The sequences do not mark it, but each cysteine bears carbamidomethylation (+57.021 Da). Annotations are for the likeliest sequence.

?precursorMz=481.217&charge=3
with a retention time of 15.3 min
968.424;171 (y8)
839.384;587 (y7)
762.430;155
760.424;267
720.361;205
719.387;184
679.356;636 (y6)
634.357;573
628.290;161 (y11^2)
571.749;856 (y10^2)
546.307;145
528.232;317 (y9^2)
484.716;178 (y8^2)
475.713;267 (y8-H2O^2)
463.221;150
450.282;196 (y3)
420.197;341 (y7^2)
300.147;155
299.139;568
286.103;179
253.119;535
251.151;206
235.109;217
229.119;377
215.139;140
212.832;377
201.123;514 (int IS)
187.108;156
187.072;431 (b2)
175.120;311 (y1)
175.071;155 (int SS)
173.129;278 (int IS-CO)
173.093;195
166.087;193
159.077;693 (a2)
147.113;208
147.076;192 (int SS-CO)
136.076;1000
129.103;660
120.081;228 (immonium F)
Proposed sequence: DAISSECGGDFKR - 0.50; or DALSSECGGDFKR - 0.50
The sequence fits with Ile and with Leu.

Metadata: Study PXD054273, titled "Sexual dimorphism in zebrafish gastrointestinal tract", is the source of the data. Origin (species): Danio rerio. Conditions of this sample: material: gastrointestinal tract. Digestion protease: trypsin. Spectra from Q Exactive HF, fragmentation method HCD.